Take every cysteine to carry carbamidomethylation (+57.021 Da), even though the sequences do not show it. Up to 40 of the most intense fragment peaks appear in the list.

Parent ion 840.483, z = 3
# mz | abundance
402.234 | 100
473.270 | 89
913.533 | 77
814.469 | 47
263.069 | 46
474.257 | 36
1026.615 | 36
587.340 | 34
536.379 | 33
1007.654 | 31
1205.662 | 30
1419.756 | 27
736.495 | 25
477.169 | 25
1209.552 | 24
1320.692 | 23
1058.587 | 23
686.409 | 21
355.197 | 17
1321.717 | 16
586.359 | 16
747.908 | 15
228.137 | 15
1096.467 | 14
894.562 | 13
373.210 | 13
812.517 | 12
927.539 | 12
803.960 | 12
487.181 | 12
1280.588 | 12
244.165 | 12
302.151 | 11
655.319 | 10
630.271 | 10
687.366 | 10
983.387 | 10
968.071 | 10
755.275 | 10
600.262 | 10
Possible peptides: {"LPILVSLSALNEDQLVQVLTEPK": "secure, 99%"}
Molecular formula: C114H195N27O36
Calculated mass: 2518.4258 Da
Matched intensity: 41%
Bonds covered: 12 of 22
Neutral mass: 2518.427 Da
Peak annotations: 244.165 -> y2+, 373.210 -> y3+, 474.257 -> y4+, 587.340 -> y5+, 686.409 -> y6+, 814.469 -> y7+, 913.533 -> y8+, 1026.615 -> y9+, 536.379 -> b5+, 736.495 -> b7+, 894.562 -> b9+, 1007.654 -> b10+, 355.197 -> y3-H2O+, 487.181 -> NEDQ internal
Looks chimeric with: DM(+15.99)VDFMDLLLAPASK (2+), giving 263.069 -> b2+, 402.234 -> y4+, 473.270 -> y5+, 586.359 -> y6+, 755.275 -> b6+, 983.387 -> b8+, 1058.587 -> y10+, 1096.467 -> b9+, 1205.662 -> y11+, 1209.552 -> b10+, 1280.588 -> b11+, 1320.692 -> y12+, 1419.756 -> y13+

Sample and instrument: The biological source of the sample is Arabidopsis thaliana. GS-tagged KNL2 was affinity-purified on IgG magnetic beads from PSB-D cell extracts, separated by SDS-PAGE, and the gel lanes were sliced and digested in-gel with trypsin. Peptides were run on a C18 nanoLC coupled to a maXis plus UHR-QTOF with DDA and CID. Sample conditions: extract: IgG bead affinity purification, in-gel tryptic digest. Protease for the digest: trypsin. Instrument | maXis.